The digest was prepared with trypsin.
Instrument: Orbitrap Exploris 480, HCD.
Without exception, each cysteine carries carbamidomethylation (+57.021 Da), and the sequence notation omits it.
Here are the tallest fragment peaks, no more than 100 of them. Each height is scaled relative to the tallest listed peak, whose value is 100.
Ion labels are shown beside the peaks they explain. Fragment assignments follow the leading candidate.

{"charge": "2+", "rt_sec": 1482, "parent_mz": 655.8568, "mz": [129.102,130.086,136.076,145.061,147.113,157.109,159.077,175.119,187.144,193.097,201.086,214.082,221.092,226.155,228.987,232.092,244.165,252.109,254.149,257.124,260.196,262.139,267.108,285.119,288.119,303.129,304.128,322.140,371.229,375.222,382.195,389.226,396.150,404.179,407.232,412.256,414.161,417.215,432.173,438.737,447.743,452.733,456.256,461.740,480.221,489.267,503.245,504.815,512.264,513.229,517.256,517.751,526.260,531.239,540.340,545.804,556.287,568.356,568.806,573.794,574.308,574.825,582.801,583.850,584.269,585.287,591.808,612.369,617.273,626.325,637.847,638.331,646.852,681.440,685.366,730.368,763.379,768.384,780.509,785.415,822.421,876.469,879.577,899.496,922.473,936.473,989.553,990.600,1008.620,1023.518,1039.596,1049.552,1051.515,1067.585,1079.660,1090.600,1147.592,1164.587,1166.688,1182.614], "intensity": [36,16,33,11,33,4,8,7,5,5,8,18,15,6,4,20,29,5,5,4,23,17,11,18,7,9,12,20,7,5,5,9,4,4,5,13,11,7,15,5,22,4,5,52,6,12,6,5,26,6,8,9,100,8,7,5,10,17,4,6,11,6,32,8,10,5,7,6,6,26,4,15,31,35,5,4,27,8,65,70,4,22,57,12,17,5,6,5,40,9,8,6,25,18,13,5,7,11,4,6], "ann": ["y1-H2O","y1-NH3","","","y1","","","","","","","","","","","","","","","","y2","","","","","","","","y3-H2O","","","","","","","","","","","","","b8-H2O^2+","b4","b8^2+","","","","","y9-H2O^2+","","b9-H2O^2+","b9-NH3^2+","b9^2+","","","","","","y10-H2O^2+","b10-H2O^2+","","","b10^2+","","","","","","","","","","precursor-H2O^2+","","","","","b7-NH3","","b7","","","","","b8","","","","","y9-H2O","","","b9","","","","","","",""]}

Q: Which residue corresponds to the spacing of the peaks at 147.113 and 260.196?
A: gap=113.083; residue=leucine or isoleucine (L/I); residue mass=113.084

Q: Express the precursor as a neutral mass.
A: Result 1309.699 Da; calc: (m/z − 1.00728) × 2.

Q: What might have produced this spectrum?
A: {"RLGELTDHELK": "99%"}
Another precursor seems to contribute: SGSAEVVLRPAPK (2+, m/z 655.87): 145.061 b2; 232.092 b3; 244.165 y2; 303.129 b4; 412.256 y4; 432.173 b5; 531.239 b6; 568.356 y5; 681.440 y6; 780.509 y7; 879.577 y8; 899.496 b9; 1008.620 y9; 1067.585 b11; 1079.660 y10; 1166.688 y11